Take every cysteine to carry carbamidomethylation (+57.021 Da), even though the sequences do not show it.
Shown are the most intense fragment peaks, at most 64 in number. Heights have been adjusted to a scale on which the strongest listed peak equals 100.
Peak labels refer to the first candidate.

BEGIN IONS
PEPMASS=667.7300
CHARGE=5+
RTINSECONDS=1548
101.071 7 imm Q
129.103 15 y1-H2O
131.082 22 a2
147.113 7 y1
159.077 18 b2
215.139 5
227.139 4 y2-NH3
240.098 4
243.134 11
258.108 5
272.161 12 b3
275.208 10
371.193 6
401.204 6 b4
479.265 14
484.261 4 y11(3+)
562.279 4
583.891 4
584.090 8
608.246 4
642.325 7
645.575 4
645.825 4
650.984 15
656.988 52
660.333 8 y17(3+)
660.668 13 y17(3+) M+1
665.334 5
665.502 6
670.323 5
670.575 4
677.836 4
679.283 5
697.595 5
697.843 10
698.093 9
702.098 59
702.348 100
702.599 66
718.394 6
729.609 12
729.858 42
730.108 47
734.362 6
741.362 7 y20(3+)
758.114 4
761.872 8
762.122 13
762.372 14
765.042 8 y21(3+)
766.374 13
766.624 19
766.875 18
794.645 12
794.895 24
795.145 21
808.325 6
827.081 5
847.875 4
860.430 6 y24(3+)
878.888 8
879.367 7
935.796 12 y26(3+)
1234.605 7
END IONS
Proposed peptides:
1. SALEQPETGKAGADGGTPTDRYNSYNRPRPK at M+1 0.85
Calculated mass: 3332.6134 Da
Explained intensity: 17%
Backbone bonds with an ion: 10 of 30
Protein's organism: Homo sapiens
Precursor neutral mass: 3333.614 Da (M+1 peak)
Order not shown by the fragments: S1-A2, P6-E7, T8-K10, G12-D14, G15-D20, R21-P30

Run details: organism=Homo sapiens. Conditions of this sample: strain: K562; material: cytoplasmic fraction; extract: total protein; method: nanoLC-MS/MS Q Exactive Plus, data-dependent; fraction: unfractionated. The peptides result from digestion with trypsin. Fragmentation was done with HCD.